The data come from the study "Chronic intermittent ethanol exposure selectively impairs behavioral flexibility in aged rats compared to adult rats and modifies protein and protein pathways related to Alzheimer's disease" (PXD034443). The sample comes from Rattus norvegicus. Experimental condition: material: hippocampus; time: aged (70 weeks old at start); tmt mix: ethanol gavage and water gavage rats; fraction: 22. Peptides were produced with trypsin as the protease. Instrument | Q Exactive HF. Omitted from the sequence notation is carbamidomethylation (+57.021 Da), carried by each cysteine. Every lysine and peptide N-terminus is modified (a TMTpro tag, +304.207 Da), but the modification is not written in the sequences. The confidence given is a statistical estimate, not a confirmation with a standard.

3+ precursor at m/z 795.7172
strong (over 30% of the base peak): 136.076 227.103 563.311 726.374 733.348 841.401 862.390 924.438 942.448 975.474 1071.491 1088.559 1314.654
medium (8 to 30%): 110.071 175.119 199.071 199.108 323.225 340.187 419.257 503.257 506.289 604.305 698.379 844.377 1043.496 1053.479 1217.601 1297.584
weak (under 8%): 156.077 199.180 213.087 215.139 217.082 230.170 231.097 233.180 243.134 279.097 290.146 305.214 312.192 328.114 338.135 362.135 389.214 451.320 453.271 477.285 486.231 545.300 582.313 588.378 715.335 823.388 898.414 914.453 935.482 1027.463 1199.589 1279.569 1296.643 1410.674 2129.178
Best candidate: NSGYDTEPEIIEETNVDR
Match confidence: 0.99
Modified residues: only the fixed ones
Chemical formula: C94[13C]7H158N24[15N]2O40
Error: -0.3 ppm
Cleavages seen: 17 of 17
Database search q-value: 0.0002
Residues whose order the peaks leave open: none
Ions assigned: imm(Y) (136.076); y1 (175.119); internal DT-18 (199.071); internal EP-28 (199.108); internal TE-18 (213.087); internal EI-28 (215.139); internal DT (217.082); internal EP (227.103); internal TE (231.097); internal EI (243.134); internal YD (279.097); y2 (290.146); intact tag (305.214); internal PEI (340.187); y3 (389.214); b1 (419.257); internal PEII (453.271); y4-17 (486.231); y4 (503.257); b2 (506.289); b3-18 (545.300); b3 (563.311); internal PEIIE (582.313); y5 (604.305); a4 (698.379); y6-18 (715.335); b4 (726.374); y6 (733.348); b5-18 (823.388); b5 (841.401); y7-18 (844.377); y7 (862.390); a6 (914.453); b6-18 (924.438); b6 (942.448); y8 (975.474); a7 (1043.496); b7-18 (1053.479); b7 (1071.491); y9 (1088.559); y10-18 (1199.589); y10 (1217.601); b9-18 (1279.569); y11-18 (1296.643); b9 (1297.584); y11 (1314.654); b10 (1410.674)